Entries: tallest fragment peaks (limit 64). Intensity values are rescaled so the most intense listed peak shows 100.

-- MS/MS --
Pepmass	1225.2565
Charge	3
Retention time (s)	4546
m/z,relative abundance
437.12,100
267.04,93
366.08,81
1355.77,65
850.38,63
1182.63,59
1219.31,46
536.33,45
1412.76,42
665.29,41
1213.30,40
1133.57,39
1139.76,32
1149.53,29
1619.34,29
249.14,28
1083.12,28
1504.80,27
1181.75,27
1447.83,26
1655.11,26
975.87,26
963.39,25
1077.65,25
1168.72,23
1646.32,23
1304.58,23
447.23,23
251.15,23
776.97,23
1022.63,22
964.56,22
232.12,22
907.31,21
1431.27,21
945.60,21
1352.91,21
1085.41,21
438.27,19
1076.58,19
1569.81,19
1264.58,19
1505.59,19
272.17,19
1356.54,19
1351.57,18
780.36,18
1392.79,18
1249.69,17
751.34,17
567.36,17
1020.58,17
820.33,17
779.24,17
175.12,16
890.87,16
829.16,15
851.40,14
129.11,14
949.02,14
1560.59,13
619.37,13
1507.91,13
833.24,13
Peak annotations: no assignments
Peptide: not identified

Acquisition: Proteins were proteolysed with trypsin. Which instrument and fragmentation? Orbitrap Fusion and HCD. Expect fragment mass errors of up to 0.5 m/z.